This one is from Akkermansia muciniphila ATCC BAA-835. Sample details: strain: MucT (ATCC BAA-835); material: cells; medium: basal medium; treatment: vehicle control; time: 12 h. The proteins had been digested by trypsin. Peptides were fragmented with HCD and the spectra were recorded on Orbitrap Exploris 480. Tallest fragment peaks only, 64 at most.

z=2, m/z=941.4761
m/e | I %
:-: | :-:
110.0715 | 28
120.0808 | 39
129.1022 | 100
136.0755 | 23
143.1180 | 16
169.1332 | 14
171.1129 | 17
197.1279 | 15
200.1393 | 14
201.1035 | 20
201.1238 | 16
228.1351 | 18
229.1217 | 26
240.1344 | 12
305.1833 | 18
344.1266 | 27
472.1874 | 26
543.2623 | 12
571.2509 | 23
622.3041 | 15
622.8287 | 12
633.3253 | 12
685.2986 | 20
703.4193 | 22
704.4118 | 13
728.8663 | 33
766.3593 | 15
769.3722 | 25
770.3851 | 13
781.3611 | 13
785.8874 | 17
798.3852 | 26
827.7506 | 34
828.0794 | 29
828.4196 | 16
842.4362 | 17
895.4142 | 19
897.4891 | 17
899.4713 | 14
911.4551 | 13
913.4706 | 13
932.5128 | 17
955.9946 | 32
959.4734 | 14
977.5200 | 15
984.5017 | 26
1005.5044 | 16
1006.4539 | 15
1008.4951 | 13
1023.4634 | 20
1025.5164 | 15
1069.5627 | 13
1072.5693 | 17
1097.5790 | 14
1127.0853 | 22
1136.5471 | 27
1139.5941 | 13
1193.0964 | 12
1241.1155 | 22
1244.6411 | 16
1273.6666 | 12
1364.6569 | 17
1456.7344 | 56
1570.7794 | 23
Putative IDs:
1) GLSFLDLIQEGNMGLM[Oxidation]K (55%)
2) GLSFLDLIQEGNM[Oxidation]GLMK (35%)
Species: Akkermansia muciniphila
Neutral mass: 1880.938 Da
Identified fragments, taking the likeliest candidate: 120.0808 -> Imm-F, 129.1022 -> y1-H2O, 143.1180 -> a2, 171.1129 -> b2, 240.1344 -> b3-H2O, 633.3253 -> b6, 766.3593 -> y7, 1023.4634 -> y9, 1136.5471 -> y10, 1364.6569 -> y12
Looks chimeric with: LDIPMDQVNLLNPDFLSKFTSETGK, 3+, precursor 941.48. Ions: 305.1833 -> y3, 622.3041 -> y6, 769.3722 -> y7, 984.5017 -> y9, 1097.5790 -> y10, 1456.7344 -> y13, 1570.7794 -> y14